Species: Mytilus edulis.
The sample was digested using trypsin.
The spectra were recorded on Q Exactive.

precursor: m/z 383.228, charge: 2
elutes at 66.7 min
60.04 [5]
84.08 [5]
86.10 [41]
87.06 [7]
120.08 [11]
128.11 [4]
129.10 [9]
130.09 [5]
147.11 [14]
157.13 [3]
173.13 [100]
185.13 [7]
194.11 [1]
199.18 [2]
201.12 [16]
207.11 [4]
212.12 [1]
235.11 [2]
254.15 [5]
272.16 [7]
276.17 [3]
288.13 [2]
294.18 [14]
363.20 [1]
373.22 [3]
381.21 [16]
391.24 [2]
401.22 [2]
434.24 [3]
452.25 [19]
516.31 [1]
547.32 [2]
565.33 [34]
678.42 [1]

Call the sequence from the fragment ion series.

The precursor m/z of 383.228 at charge 2+ translates to a neutral mass of 764.441 Da.

y series from the C-terminal end, starting value H2O + H+ (19.018):
y1 147.11: +128.09 = K
y2 294.18: +147.07 = F
y3 381.21: +87.03 = S
y4 452.25: +71.04 = A
y5 565.33: +113.08 = L/I
y6 678.42: +113.09 = L/I
Between the last y ion and the whole peptide (MH+): 87.03 = S

Peptide matched to the spectrum: SLLASFK, computed mass 764.443 Da. Caveat: nothing in these steps tells L from I.

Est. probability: 0.99
Annotated peaks: [(60.04, "a1"), (84.08, "imm. K-NH3"), (86.10, "imm. L/I"), (120.08, "imm. F"), (129.10, "y1-H2O"), (130.09, "y1-NH3"), (147.11, "y1"), (157.13, "internal LA-CO"), (173.13, "a2"), (185.13, "internal LA"), (201.12, "b2"), (207.11, "internal SF-CO"), (235.11, "internal SF"), (254.15, "internal LAS-H2O"), (272.16, "internal LAS"), (276.17, "y2-H2O"), (294.18, "y2"), (363.20, "y3-H2O"), (381.21, "y3"), (434.24, "y4-H2O"), (452.25, "y4"), (547.32, "y5-H2O"), (565.33, "y5"), (678.42, "y6")]